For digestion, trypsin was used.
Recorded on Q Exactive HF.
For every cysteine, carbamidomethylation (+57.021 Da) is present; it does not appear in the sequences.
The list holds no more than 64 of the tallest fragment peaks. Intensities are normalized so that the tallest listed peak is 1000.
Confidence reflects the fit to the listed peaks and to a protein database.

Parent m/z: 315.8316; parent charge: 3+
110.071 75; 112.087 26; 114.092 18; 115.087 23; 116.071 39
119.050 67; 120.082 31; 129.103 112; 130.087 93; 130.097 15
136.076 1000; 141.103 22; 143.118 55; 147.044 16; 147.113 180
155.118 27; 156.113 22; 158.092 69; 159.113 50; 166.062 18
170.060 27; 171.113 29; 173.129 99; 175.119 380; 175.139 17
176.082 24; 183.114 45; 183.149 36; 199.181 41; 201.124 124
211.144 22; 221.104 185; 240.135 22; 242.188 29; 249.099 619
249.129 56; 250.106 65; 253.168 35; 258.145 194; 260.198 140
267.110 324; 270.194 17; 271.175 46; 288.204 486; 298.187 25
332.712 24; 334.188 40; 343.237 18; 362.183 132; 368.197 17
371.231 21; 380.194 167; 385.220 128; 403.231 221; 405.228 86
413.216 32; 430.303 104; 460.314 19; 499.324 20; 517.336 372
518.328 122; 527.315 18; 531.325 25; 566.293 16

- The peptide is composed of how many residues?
  7 amino acid residues.

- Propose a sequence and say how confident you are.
  EHIYDLR
Assignment confidence: firm

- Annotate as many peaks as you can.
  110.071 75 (imm(H)); 112.087 26 (imm(R-NH3)); 114.092 18 (?); 115.087 23 (?); 116.071 39 (?)
119.050 67 (?); 120.082 31 (?); 129.103 112 (?); 130.087 93 (?); 130.097 15 (?)
136.076 1000 (imm(Y)); 141.103 22 (?); 143.118 55 (?); 147.044 16 (?); 147.113 180 (?)
155.118 27 (?); 156.113 22 (?); 158.092 69 (y1-NH3); 159.113 50 (?); 166.062 18 (?)
170.060 27 (?); 171.113 29 (?); 173.129 99 (?); 175.119 380 (y1); 175.139 17 (?)
176.082 24 (?); 183.114 45 (?); 183.149 36 (?); 199.181 41 (?); 201.124 124 (?)
211.144 22 (?); 221.104 185 (?); 240.135 22 (?); 242.188 29 (?); 249.099 619 (b2-H2O)
249.129 56 (?); 250.106 65 (?); 253.168 35 (?); 258.145 194 (?); 260.198 140 (?)
267.110 324 (b2); 270.194 17 (y2-H2O); 271.175 46 (y2-NH3); 288.204 486 (y2); 298.187 25 (?)
332.712 24 (?); 334.188 40 (?); 343.237 18 (?); 362.183 132 (b3-H2O); 368.197 17 (?)
371.231 21 (?); 380.194 167 (b3); 385.220 128 (y3-H2O); 403.231 221 (y3); 405.228 86 (?)
413.216 32 (?); 430.303 104 (?); 460.314 19 (?); 499.324 20 (?); 517.336 372 (?)
518.328 122 (?); 527.315 18 (?); 531.325 25 (?); 566.293 16 (y4)